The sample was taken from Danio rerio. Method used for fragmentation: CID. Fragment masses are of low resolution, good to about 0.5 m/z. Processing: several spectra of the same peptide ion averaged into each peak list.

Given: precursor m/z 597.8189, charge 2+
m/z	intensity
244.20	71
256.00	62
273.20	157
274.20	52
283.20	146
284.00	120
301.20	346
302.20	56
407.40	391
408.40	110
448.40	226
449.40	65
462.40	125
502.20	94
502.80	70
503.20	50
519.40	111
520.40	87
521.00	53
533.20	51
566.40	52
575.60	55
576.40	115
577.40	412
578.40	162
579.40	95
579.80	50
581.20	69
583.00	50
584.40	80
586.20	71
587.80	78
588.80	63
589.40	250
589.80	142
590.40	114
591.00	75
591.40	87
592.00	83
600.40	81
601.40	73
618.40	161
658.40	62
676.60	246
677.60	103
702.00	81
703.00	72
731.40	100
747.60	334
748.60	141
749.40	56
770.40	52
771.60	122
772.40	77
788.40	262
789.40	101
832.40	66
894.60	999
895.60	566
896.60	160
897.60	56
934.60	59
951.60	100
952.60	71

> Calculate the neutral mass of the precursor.
1193.623 Da, i.e. (m/z − 1.00728) × 2.

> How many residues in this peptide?
Its length is 10 residues.

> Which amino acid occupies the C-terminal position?
K = lysine.

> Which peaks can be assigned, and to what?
{"244.20": "y2", "273.20": "a2", "283.20": "b2-H2O", "301.20": "b2", "407.40": "y3", "408.40": "y3 M+1", "448.40": "b3", "449.40": "b3 M+1", "519.40": "b4", "520.40": "y4", "577.40": "y5", "578.40": "y5 M+1", "600.40": "b5-H2O", "618.40": "b5", "658.40": "b6-NH3", "676.60": "y6", "677.60": "y6 M+1", "747.60": "y7", "748.60": "y7 M+1", "788.40": "b7", "789.40": "b7 M+1", "894.60": "y8", "895.60": "y8 M+1", "934.60": "b8-NH3", "951.60": "b8", "952.60": "b8 M+1"}

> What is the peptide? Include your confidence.
NWFAVGIYPK
Certainty: 99%

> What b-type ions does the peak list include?
b2, b3, b4, b5, b7 and b8.

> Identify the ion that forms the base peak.
The peak at m/z 894.60 comes from y8, that is, the last 8 residues (FAVGIYPK), charge 1+.

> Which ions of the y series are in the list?
y2, y3, y4, y5, y6, y7 and y8.

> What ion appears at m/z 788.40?
Assignment for m/z 788.40: b7, i.e. the first 7 residues (NWFAVGI), charge 1+.